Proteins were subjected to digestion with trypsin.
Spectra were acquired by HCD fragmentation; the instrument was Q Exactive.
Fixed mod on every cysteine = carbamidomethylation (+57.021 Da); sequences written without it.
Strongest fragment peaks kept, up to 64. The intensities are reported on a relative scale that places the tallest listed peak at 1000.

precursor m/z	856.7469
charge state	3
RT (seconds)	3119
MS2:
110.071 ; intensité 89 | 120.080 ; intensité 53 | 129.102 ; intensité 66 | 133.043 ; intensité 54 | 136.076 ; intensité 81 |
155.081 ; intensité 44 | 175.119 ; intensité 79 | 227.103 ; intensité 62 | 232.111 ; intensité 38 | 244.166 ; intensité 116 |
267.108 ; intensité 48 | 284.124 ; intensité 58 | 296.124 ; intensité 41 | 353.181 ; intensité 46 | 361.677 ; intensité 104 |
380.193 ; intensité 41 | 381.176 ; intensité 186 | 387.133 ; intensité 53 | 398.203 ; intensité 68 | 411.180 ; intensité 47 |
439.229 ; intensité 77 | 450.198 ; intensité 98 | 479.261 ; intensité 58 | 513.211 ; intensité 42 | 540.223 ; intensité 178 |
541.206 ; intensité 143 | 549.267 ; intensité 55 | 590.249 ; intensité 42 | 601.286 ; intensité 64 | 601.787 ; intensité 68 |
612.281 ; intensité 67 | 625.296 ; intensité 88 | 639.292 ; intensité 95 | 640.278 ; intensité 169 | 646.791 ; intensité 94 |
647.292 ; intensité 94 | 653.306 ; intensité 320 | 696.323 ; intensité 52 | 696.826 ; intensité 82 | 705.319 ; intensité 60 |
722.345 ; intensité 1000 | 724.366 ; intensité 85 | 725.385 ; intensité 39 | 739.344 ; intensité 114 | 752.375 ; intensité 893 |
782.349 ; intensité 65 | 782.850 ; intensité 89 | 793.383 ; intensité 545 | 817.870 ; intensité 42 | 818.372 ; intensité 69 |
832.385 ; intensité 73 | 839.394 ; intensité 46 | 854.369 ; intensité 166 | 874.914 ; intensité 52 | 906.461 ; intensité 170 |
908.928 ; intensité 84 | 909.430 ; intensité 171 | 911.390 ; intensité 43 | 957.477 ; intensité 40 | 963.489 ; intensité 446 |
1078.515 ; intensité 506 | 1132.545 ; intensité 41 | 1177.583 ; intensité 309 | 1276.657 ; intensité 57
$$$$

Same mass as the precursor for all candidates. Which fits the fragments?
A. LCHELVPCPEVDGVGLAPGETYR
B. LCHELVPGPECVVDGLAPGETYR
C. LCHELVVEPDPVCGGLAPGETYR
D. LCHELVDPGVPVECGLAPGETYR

Best fit: B
In terms of matched b and y ions, the counts are 13 for A, 18 for B, 13 for C and 13 for D.

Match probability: 99%
Ion assignments: y1+ at 175.119, y3+ at 439.229, y5+ at 625.296, y6+ at 722.345, y6++ at 361.677, y7+ at 793.383, y9+ at 963.489, y10+ at 1078.515, y11+ at 1177.583, y12+ at 1276.657, y17++ at 908.928, b3+ at 411.180, b4+ at 540.223, b5+ at 653.306, b6+ at 752.375, b10+ at 1132.545, b11++ at 646.791, b12++ at 696.323, y6-NH3+ at 705.319, int. PG at 155.081, int. PE at 227.103, int. HE at 267.108, int. GPE at 284.124, int. HEL at 380.193, int. PGPE at 381.176, int. PEC at 387.133, int. HELV at 479.261, int. PGPEC at 541.206, int. PGPECV at 640.278, imm(H) at 110.071, imm(C(cam)) at 133.043, imm(Y) at 136.076, b11++ iso1 at 647.292, b12++ iso1 at 696.826, y17++ iso1 at 909.430